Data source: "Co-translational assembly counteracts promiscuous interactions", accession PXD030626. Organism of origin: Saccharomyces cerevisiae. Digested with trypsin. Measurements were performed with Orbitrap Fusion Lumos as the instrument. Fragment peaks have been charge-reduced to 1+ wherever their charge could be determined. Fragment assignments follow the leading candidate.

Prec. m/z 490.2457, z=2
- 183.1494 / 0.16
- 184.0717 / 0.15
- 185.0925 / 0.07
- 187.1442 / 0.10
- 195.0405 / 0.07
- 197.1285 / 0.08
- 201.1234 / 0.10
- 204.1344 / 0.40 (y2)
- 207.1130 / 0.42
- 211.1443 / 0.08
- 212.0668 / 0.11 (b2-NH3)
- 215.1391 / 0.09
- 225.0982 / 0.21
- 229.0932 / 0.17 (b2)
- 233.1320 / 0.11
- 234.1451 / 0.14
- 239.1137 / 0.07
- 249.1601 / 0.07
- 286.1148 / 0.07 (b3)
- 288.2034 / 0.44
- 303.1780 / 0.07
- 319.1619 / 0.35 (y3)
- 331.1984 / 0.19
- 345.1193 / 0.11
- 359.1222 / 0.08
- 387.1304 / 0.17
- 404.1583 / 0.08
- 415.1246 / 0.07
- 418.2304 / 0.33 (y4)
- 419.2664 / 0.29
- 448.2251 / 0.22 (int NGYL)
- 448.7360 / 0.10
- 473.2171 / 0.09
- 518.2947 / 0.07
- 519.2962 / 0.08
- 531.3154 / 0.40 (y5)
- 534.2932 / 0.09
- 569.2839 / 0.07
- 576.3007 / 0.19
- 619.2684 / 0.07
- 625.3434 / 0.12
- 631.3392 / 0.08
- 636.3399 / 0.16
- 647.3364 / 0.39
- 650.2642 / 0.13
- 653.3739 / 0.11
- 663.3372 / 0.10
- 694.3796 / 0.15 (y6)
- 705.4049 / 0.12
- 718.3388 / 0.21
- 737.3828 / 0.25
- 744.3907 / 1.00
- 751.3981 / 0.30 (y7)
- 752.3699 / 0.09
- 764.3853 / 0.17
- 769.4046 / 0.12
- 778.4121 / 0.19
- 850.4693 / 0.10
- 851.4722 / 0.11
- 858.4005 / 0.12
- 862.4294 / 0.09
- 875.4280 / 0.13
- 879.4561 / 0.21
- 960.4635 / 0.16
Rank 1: NNGYLVDGK
Confidence: secure
Modifications: none | Elemental formula: C42H66N12O15 | Monoisotopic mass: 978.4771 Da | Error: -0.2 ppm | Share of listed intensity explained: 23% | Protein match: Glutathione S-transferase 1 (GTT1, P40582) | Precursor neutral mass: 978.477 Da